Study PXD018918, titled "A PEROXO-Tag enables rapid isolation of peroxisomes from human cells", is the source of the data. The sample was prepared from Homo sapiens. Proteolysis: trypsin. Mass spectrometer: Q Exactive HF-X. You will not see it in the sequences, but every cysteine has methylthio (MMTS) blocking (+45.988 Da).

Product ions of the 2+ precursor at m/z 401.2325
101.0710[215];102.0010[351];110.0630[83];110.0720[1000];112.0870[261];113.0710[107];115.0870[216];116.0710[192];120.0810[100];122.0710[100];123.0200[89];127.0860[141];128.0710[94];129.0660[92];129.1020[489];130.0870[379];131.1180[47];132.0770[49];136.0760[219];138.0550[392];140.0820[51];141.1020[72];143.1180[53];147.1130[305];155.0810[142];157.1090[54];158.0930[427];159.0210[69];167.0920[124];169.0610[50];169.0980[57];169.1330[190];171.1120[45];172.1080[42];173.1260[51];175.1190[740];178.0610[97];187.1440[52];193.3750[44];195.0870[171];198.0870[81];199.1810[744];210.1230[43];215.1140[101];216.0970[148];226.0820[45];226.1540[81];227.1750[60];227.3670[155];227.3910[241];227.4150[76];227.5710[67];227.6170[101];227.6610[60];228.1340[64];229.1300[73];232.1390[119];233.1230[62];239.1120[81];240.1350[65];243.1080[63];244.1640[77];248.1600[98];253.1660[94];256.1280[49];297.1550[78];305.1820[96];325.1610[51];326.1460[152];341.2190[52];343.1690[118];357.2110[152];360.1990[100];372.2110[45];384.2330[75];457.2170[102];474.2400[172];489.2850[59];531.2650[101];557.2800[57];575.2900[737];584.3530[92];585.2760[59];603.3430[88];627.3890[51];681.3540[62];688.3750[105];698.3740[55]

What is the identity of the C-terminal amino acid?
Arginine, R.

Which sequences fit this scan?
LITNQGR (firm, 99%)

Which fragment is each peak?
175.1190 (y1 +R) | 232.1390 (y2 +G) | 360.1990 (y3 +Q) | 474.2400 (y4 +N) | 575.2900 (y5 +T) | 688.3750 (y6 +I) | 227.1750 (b2 +LI) | 157.1090 (y1-H2O) | 158.0930 (y1-NH3) | 215.1140 (y2-NH3) | 343.1690 (y3-NH3) | 457.2170 (y4-NH3) | 557.2800 (y5-H2O) | 199.1810 (a2) | 101.0710 (imm. Q) | 112.0870 (imm. R-NH3)

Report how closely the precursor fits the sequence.
Calculated m/z 401.2325 implies an error of 0.0 ppm.